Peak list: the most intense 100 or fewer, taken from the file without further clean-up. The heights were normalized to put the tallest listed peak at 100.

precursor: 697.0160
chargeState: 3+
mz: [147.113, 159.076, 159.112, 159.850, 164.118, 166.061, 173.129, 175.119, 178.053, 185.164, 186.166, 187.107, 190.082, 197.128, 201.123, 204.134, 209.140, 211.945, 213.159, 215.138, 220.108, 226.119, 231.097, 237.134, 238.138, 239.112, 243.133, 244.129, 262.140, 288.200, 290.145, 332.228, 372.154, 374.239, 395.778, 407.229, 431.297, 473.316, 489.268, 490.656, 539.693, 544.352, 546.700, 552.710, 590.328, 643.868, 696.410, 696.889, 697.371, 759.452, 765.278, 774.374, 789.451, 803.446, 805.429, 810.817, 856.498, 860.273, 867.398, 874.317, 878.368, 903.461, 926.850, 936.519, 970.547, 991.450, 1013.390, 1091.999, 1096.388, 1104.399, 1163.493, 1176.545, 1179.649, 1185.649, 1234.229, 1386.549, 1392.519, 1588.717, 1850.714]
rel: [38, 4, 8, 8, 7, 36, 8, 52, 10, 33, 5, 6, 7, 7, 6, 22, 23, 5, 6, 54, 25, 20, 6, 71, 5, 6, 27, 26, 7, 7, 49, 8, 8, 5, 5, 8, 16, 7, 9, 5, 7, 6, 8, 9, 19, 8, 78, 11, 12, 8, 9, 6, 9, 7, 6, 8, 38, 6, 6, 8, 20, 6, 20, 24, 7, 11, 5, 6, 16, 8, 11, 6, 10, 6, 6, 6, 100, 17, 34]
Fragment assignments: y1 175.12, y2 288.20, y3 473.32, y4 544.35, y6 759.45, y7 856.50, y8 970.55, y10 1185.65, y13++ 774.37, y15++ 867.40, b2 243.13, a2 215.14
Candidate: EILSVDC[Carbamidomethyl]STNNPSQAK[Carbamidomethyl]LR (confidence 0.90)
Modifications: carbamidomethylation on C7 and carbamidomethylation on K16; Elemental formula: C85H145N27O32S; Error: -0.4 ppm; Explained intensity: 18%; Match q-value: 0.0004; Protein's organism: Homo sapiens; Precursor neutral mass: 2088.026 Da

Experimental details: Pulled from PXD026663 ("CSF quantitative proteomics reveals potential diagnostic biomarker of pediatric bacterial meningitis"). The biological source of the sample is Homo sapiens. Experimental condition: material: cerebrospinal fluid. Proteins were proteolysed with trypsin. The mass spectrometer used for acquisition was Q Exactive. Fragment peaks have been charge-reduced to 1+ wherever their charge could be determined.